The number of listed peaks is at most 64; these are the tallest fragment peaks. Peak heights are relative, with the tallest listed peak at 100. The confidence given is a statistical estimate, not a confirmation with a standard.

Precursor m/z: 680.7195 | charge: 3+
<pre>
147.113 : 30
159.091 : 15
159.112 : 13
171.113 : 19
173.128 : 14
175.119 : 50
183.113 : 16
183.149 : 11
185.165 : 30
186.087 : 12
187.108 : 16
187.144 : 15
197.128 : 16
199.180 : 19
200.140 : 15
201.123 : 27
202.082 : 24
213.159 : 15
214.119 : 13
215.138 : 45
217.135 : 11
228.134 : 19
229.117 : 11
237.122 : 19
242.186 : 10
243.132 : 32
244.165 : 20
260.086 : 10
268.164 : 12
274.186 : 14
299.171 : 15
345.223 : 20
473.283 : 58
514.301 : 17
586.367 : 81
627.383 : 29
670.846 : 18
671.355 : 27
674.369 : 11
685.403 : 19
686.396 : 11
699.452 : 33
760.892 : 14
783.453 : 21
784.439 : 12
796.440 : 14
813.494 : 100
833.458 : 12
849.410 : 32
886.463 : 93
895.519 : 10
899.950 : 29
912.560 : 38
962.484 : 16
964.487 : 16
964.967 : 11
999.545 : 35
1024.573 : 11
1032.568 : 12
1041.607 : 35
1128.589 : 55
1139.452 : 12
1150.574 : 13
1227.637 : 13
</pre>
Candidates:
1) KATGGVISGDIEVNLLQAVR (confidence 0.99)
Mass error: -0.4 ppm; Intensity explained: 66%; Bonds covered: 13 of 19; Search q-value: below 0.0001; From protein: G domain-containing protein (100119416, A0A7M7G4G5); Position in protein: 249-268; Species: Nasonia vitripennis; Residues the ladder does not order: K1-A2, T3-V6, S8-D10
Interpreted peaks: 175.119 [y1], 274.186 [y2], 345.223 [y3], 473.283 [y4], 586.367 [y5], 699.452 [y6], 813.494 [y7], 912.560 [y8], 1041.607 [y9], 200.140 [b2], 514.301 [b6], 627.383 [b7], 886.463 [b10], 999.545 [b11], 1128.589 [b12], 671.355 [b14++], 784.439 [b16++], 1024.573 [y9-NH3], 833.458 [y16-NH3++], 183.113 [b2-NH3], 171.113 [int AV], 173.128 [int IS-CO], 185.165 [int VI-CO], 201.123 [int IS], 213.159 [int VI], 214.119 [int VN], 215.138 [int IE-CO], 228.134 [int NL], 229.117 [int DI], 243.132 [int IE], 260.086 [int SGD], 299.171 [int QAV]

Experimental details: The sample originates from Nasonia vitripennis. Protease for the digest: trypsin. Source instrument: Q Exactive HF.